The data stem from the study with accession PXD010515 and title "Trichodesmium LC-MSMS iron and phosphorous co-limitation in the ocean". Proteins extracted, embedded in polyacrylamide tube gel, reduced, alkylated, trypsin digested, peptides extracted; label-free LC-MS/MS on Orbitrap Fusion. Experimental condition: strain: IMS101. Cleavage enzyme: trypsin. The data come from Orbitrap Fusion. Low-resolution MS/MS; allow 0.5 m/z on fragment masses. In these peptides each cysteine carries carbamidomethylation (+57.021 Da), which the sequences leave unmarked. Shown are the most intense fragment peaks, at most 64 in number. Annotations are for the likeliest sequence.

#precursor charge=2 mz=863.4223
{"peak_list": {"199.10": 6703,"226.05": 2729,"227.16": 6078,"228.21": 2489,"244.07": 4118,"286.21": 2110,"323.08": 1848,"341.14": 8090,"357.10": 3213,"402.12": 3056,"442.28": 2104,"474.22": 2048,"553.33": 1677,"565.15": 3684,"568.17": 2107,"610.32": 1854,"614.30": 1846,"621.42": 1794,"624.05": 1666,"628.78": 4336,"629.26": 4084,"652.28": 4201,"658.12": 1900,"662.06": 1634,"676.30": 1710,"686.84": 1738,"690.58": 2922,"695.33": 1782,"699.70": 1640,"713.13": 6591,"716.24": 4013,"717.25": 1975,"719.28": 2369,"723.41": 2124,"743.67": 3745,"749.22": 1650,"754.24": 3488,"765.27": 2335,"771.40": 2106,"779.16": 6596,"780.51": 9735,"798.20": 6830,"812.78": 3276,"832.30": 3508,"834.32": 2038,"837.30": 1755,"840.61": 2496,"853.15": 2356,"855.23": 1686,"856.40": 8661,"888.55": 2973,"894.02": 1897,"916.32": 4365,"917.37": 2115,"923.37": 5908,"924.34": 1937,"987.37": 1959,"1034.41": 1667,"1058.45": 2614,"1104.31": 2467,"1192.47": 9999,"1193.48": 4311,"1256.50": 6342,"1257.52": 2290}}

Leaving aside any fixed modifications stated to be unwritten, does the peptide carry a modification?
Reportable modification: yes; oxidation on M14.

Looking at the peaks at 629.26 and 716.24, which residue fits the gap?
Observed difference: 86.98. Matching residue: serine (S). Residue mass: 87.03.

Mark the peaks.
629.26: y5 | 716.24: y6 +S | 916.32: y8 +SL | 987.37: y9 +A | 1058.45: y10 +A | 1256.50: y12 +PT | 628.78: y12^2+ | 227.16: b2 +II | 341.14: b3 +N | 323.08: b3-H2O | 199.10: a2 | 442.28: a4 | 717.25: y6 isotope | 917.37: y8 isotope | 1257.52: y12 isotope

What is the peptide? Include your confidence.
IINEPTAASLSYGM[+15.9949]DK
ID confidence: confident, 99%